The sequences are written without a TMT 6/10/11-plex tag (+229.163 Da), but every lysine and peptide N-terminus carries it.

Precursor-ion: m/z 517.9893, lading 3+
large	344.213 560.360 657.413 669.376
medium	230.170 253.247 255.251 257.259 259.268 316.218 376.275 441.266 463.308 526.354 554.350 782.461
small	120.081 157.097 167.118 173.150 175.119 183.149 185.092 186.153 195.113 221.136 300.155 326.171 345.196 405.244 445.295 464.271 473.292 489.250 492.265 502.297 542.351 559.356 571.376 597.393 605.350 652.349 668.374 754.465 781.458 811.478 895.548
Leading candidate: NPLDLLPPSK
Confidence in the match: confident
Other contenders: n/a
Mods: only the fixed ones
Molecular formula: C66[13C]8H124N14[15N]2O19
Monoisotopic mass: 1550.9438 Da
Precursor mass error: +1.5 ppm
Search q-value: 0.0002
Order taken from the database: none
Marked peaks:
157.10: int. PS-CO
167.12: int. PP-CO
185.09: int. PS
195.11: int. PP
230.17: cleaved tag
316.22: a1
326.17: int. PLD
344.21: b1
376.28: y1
441.27: b2
445.30: y2-H2O
463.31: y2
526.35: a3
542.35: y3-H2O
554.35: b3
560.36: y3
652.35: b4-NH3
657.41: y4
669.38: b4
754.47: a5
782.46: b5
895.55: b6

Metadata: This sample is of Lathyrus oleraceus subsp. oleraceus origin. Conditions of this sample: material: seed protein isolate. enzyme=trypsin. The spectra were recorded on Q Exactive.